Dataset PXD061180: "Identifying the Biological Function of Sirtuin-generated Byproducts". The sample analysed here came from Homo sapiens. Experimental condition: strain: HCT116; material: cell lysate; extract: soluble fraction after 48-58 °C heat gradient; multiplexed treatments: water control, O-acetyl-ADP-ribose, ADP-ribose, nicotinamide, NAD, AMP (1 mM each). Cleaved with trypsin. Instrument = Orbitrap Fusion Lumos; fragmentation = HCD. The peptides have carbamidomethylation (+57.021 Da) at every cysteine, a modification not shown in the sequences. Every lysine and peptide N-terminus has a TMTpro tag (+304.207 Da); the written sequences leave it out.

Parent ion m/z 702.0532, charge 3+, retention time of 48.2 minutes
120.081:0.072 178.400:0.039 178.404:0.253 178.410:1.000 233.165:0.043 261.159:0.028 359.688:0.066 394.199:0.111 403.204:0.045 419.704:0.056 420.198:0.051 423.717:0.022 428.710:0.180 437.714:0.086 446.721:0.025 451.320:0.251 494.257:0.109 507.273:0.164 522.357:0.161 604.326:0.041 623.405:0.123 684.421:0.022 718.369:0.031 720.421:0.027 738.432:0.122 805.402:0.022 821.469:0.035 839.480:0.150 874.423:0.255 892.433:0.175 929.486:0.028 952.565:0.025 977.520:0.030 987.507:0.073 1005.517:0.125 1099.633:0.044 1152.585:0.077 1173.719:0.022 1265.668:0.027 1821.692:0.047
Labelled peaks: y1 +K = 451.320, y2 +A = 522.357, y3 +T = 623.405, y4 +D = 738.432, y5 +T = 839.480, y6 +L = 952.565, y7 +F = 1099.633, b2 +SD = 507.273, b3 +P = 604.326, b4 +N = 718.369, b5 +S = 805.402, b6 +S = 892.433, b7 +I = 1005.517, b8 +F = 1152.585, b9 +L = 1265.668, y4-H2O = 720.421, y5-H2O = 821.469, b6-H2O = 874.423, b7-H2O = 987.507, a7 = 977.520, internal-IF-CO = 233.165, internal-IF = 261.159, immonium F = 120.081
Match: SDPNSSIFLTDTAK - very high
PTMs: only the fixed ones; Calculated mass: 2103.1345 Da; Intensity explained: 49%; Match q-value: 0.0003; From protein: Tryptophan--tRNA ligase, cytoplasmic (WARS1, P23381); Position in protein: 353-366; Measured neutral mass: 2103.138 Da